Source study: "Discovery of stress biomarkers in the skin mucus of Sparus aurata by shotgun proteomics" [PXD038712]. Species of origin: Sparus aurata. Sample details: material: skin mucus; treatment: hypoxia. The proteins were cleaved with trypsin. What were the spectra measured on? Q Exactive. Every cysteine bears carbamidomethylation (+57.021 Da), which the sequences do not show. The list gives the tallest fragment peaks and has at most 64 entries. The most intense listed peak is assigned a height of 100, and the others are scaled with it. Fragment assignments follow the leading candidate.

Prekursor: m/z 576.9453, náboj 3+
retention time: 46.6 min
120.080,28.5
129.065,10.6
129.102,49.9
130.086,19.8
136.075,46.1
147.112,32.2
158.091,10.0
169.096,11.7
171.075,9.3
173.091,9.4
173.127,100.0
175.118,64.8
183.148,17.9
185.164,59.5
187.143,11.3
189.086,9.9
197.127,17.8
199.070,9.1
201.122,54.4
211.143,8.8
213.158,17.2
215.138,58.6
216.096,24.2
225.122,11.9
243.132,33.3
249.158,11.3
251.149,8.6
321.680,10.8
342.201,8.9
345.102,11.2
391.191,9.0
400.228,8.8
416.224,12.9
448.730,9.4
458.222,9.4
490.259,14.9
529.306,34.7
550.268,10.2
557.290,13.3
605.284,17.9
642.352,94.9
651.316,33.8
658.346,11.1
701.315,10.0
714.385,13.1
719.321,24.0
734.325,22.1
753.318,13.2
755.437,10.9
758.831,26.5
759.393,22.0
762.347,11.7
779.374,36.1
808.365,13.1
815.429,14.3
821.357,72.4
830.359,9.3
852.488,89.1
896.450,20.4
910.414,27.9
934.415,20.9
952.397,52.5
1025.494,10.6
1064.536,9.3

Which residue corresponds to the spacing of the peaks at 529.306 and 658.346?
The interval measures 129.040 and matches glutamate (E), residue mass 129.043.

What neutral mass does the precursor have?
Multiplying (m/z − 1.00728) by 3 gives a neutral mass of 1727.814 Da.

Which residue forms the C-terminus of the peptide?
Arginine (R)

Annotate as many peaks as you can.
175.118 is y1, 529.306 is y5, 658.346 is y6, 759.393 is y7, 896.450 is y8, 448.730 is y8²⁺, 1025.494 is y9, 701.315 is y12²⁺, 758.831 is y13²⁺, 808.365 is y14²⁺, 213.158 is b2, 158.091 is y1-NH3, 185.164 is a2, 345.102 is internal-DDN, 120.080 is imm. F

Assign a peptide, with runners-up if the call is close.
IVDDNFEHTEPASVR (prob. 99%)

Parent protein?
Myosin, light chain kinase 5 (mylk5, A0A671XSJ6), residues 527 to 541.